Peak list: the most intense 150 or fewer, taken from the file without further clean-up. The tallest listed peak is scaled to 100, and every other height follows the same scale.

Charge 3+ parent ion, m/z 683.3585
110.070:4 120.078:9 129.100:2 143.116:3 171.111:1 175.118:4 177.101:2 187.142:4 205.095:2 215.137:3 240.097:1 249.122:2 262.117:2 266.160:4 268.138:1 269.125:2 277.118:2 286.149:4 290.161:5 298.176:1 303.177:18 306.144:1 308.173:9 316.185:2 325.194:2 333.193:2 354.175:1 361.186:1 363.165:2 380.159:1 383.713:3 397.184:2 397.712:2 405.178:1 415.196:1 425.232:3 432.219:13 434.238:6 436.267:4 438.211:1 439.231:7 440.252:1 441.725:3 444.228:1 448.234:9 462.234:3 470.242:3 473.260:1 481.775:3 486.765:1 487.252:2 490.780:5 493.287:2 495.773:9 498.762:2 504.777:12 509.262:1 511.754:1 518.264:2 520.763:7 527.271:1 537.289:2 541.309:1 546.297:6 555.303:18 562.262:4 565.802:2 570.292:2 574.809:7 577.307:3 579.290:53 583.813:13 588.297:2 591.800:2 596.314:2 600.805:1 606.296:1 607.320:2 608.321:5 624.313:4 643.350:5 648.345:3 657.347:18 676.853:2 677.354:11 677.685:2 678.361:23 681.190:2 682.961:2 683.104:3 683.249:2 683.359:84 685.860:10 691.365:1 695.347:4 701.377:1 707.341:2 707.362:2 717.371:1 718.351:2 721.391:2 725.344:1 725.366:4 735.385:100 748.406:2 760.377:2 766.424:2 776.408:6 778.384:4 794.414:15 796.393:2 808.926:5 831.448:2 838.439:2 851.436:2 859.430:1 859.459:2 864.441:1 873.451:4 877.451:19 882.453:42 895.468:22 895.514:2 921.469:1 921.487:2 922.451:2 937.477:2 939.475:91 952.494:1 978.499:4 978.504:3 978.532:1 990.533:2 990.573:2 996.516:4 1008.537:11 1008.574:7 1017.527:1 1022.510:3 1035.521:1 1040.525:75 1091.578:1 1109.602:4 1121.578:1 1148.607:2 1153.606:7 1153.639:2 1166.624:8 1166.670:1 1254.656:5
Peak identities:
- imm. H, 110.07
- imm. F, 120.08
- a2, 143.12
- b2, 171.11
- y1, 175.12
- int. FE-CO, 249.12
- int. GFG, 262.12
- int. HK, 266.16
- int. FE, 277.12
- y2-NH3, 286.15
- b3-H2O, 290.16
- int. TIT-H2O, 298.18
- y2, 303.18
- int. TGF, 306.14
- b3, 308.17
- int. TIT, 316.19
- int. GFGV, 361.19
- int. TGFG, 363.17
- b8^2, 397.71
- int. FEQ, 405.18
- y3-NH3, 415.20
- y3, 432.22
- b4, 436.27
- int. HKGD, 438.21
- b9-H2O^2, 439.23
- y7^2, 441.73
- b9^2, 448.23
- y8^2, 470.24
- b5, 493.29
- b10-H2O^2, 495.77
- b10^2, 504.78
- y9-H2O^2, 511.75
- y9^2, 520.76
- b11-H2O^2, 546.30
- b11^2, 555.30
- y4-NH3, 562.26
- b12-H2O^2, 574.81
- y10^2, 577.31
- y4, 579.29
- b12^2, 583.81
- b6, 608.32
- b13-H2O^2, 648.35
- b13^2, 657.35
- b14-H2O^2, 676.85
- y12^2, 677.35
- y5, 678.36
- precursor^3, 683.36
- b14^2, 685.86
- b7, 695.35
- y6-H2O, 717.37
- y6-NH3, 718.35
- y6, 735.39
- a8, 766.42
- b8-H2O, 776.41
- y14^2, 778.38
- b8, 794.41
- b16^2, 808.93
- y7-H2O, 864.44
- b17^2, 873.45
- b9-H2O, 877.45
- y7, 882.45
- b9, 895.47
- y8-H2O, 921.47
- y8-NH3, 922.45
- b18^2, 937.48
- y8, 939.48
- b10-H2O, 990.53
- b10, 1008.54
- y9-H2O, 1022.51
- y9, 1040.53
- b11-H2O, 1091.58
- b11, 1109.60
- b12-H2O, 1148.61
- y10, 1153.61
- b12, 1166.62
- y11, 1254.66
Best candidate: AVHKGDSVTITGFGVFEQR, probability 0.99
Chemical formula: C91H142N26O28
Theoretical neutral mass: 2047.0487 Da
Share of listed intensity explained: 84%
Bonds covered: 17 of 18
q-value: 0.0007
Measured neutral mass: 2047.054 Da
Residues the ladder does not order: A1-V2

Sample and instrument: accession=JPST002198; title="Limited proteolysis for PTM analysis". The protease used was trypsin. The experiment used TripleTOF 5600 as its mass spectrometer.